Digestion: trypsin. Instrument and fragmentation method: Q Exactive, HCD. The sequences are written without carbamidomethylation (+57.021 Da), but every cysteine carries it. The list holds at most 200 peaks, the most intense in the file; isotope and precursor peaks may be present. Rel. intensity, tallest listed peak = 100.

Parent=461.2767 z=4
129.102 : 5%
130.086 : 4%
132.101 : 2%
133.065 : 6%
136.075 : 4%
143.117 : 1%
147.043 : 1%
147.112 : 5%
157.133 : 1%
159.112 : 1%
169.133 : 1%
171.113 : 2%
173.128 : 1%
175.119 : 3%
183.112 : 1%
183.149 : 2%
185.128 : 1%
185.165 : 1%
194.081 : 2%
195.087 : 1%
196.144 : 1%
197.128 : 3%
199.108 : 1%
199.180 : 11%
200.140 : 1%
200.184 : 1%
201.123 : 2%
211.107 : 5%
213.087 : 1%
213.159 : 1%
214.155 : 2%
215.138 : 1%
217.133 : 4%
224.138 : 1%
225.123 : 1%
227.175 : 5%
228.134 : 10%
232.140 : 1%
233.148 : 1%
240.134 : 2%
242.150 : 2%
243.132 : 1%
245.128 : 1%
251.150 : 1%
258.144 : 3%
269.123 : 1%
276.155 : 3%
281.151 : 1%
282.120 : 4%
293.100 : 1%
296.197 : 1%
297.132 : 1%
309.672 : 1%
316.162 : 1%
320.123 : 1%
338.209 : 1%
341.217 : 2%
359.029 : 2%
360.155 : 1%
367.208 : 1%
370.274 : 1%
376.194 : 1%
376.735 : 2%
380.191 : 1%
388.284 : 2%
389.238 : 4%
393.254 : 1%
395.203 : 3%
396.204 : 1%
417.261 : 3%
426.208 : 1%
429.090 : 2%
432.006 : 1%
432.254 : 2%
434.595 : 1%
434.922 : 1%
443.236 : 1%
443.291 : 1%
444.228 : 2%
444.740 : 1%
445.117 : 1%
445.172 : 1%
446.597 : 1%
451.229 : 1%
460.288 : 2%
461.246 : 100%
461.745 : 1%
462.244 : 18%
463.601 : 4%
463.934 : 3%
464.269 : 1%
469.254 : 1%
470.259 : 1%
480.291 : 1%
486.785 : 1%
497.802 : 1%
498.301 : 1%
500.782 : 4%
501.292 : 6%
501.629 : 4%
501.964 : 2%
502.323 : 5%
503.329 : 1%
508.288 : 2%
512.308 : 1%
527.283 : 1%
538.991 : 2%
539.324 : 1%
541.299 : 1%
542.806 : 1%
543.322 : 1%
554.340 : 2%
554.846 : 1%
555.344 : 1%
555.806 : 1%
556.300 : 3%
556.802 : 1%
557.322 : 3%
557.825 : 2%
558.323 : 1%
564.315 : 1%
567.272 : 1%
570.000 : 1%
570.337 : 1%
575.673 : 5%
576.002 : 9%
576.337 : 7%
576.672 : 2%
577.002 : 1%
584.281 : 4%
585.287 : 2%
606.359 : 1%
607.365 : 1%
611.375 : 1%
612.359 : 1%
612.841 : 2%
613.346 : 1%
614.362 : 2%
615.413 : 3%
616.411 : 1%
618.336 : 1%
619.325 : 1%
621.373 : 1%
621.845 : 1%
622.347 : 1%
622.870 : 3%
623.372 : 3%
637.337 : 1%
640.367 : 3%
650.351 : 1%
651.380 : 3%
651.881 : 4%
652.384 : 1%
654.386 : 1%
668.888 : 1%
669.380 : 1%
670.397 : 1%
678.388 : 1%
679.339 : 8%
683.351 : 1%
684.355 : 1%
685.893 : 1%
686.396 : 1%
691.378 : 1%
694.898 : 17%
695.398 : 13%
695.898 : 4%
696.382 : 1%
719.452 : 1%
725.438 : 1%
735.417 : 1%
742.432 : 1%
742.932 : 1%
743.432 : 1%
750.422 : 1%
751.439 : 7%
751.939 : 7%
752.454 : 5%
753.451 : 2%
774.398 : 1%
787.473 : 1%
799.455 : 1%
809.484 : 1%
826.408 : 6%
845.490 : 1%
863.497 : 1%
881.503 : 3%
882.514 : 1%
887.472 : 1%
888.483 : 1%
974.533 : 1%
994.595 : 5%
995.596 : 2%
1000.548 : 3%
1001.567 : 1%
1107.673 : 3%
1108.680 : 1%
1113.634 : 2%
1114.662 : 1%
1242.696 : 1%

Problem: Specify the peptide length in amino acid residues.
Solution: Its length is 16 residues.

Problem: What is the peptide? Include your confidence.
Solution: VQLLSGHLLEHLLLEK [99%]

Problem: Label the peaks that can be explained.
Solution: 694.898: y12++ | 695.398: y12++ iso1 | 199.180: internal LL-CO | 228.134: b2 | 751.439: y13++ | 751.939: y13++ iso1 | 501.292: y13+++ | 211.107: b2-NH3 | 147.112: y1 | 502.323: y4 | 994.595: y8 | 129.102: y1-H2O | 227.175: internal LL | 130.086: y1-NH3 | 463.601: y12+++ | 695.898: y12++ iso2 | 501.629: y13+++ iso1 | 282.120: internal SGH | 389.238: y3 | 651.881: y11++ iso1 | 651.380: y11++ | 258.144: y2-H2O | 463.934: y12+++ iso1 | 395.203: internal LSGH | 622.870: y10++ | 623.372: y10++ iso1 | 276.155: y2 | 1107.673: y9 | 881.503: y7 | 432.254: y7-H2O++ | 554.340: y9++ | 214.155: internal QL-CO | 538.991: y14+++ | 995.596: y8 iso1 | 376.735: y6++ | 242.150: internal QL | 201.123: internal LS | 501.964: y13+++ iso2 | 341.217: b3 | 614.362: y10-NH3++ | 742.432: y13-H2O++ | 251.150: internal HL | 882.514: y7 iso1 | 173.128: internal LS-CO | 539.324: y14+++ iso1 | 200.140: a2 | 195.087: internal GH | 652.384: y11++ iso2 | 863.497: y7-H2O | 464.269: y12+++ iso2 | 243.132: internal LE | 1108.680: y9 iso1 | 200.184: internal LL-CO iso1 | 503.329: y4 iso1 | 225.123: internal LE-H2O | 498.301: y8++ iso1 | 497.802: y8++ | 183.112: internal LS-H2O | 685.893: y12-H2O++ | 554.846: y9++ iso1 | 742.932: y13-H2O++ iso1 | 686.396: y12-H2O++ iso1 | 380.191: internal LEH | 743.432: y13-H2O++ iso2 | 215.138: internal LE-CO | 555.344: y9++ iso2 | 434.595: y11+++ | 735.417: b7 | 396.204: internal LSGH iso1

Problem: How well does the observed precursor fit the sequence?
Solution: By calculation the m/z is 461.2766, which means an error of +0.1 ppm.

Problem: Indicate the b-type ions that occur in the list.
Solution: b2, b3 and b7.